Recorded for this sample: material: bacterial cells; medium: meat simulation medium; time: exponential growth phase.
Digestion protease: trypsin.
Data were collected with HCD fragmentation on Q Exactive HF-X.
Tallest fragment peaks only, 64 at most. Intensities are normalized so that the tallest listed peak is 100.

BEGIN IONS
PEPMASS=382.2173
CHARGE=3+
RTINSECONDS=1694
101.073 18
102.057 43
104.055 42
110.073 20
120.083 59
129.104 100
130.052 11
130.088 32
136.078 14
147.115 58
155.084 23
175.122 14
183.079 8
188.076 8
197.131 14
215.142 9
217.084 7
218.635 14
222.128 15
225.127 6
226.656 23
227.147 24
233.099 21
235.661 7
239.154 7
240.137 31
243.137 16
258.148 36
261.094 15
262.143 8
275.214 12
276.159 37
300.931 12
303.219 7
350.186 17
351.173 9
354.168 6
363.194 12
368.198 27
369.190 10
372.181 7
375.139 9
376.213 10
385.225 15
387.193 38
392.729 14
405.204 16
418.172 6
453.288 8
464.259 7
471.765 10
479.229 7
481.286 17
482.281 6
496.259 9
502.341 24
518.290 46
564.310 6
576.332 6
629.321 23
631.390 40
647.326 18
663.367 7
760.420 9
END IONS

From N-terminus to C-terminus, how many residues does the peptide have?
Peptide length = 9 residues.

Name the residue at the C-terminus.
It is lysine (K).

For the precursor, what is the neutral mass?
It comes to 1143.630 Da, via (m/z − 1.00728) × 3.

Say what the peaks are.
147.115 = y1 +K | 276.159 = y2 +E | 405.204 = y3 +E | 518.290 = y4 +L | 760.420 = y6 +IE | 385.225 = b3 +QKQ | 129.104 = y1-H2O | 130.088 = y1-NH3 | 258.148 = y2-H2O | 387.193 = y3-H2O | 629.321 = y5-H2O | 239.154 = b2-H2O | 240.137 = b2-NH3 | 120.083 = b2-H2O^2+ | 368.198 = b3-NH3 | 481.286 = b4-NH3 | 101.073 = a1 | 376.213 = precursor-H2O^3+ | 372.181 = int. ELE | 102.057 = immonium E

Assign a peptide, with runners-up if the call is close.
QKQIELEEK
Conf.: firm

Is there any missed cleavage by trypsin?
After K2; 1 in total.

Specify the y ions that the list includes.
y1, y2, y3, y4 and y6.

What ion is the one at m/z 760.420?
The peak at m/z 760.420 is y6: the last 6 residues (IELEEK), charge 1+.

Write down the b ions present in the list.
b3.